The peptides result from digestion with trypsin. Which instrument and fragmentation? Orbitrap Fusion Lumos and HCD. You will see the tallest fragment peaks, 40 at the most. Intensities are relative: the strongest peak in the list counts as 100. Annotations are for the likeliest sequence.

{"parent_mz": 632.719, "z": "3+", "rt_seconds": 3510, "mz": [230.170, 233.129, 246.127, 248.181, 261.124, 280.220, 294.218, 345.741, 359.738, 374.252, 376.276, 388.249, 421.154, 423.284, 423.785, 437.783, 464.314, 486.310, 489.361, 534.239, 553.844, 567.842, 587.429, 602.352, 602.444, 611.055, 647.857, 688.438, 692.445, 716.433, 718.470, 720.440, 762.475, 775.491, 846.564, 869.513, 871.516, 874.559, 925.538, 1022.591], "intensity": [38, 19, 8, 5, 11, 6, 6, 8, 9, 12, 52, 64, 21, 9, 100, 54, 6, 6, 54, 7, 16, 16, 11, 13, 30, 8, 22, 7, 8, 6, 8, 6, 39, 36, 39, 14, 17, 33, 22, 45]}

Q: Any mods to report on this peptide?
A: Yes. Mods: a TMT 6/10/11-plex tag on the N-terminus, a TMT 6/10/11-plex tag on K1, carbamidomethylation on C7 and a TMT 6/10/11-plex tag on K10.

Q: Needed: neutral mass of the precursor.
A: By the relation M = (m/z − 1.00728) × 3, M is 1895.135 Da.

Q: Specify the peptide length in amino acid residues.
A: It has 10 residues.

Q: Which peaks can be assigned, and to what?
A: 376.28 y1, 489.36 y2, 602.44 y3, 762.48 y4, 925.54 y5, 1022.59 y6, 587.43 b1, 294.22 b1 2+, 718.47 b2, 359.74 b2 2+, 775.49 b3, 388.25 b3 2+, 874.56 b4, 437.78 b4 2+, 486.31 b5 2+, 567.84 b6 2+, 647.86 b7 2+, 846.56 a4, 233.13 int. PY-CO, 261.12 int. PY, 421.15 int. PYC(cam), 534.24 int. PYC(cam)I, 230.17 tag ion

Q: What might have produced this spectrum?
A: (tmt)-K(tmt)MGVPYC(cam)IIK(tmt)
Posterior probability: 99%

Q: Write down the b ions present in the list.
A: b1, b2, b3, b4, b5, b6 and b7.

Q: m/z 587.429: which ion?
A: m/z: 587.429 | Ion: b1 | Description: the first residue (K), charge 1+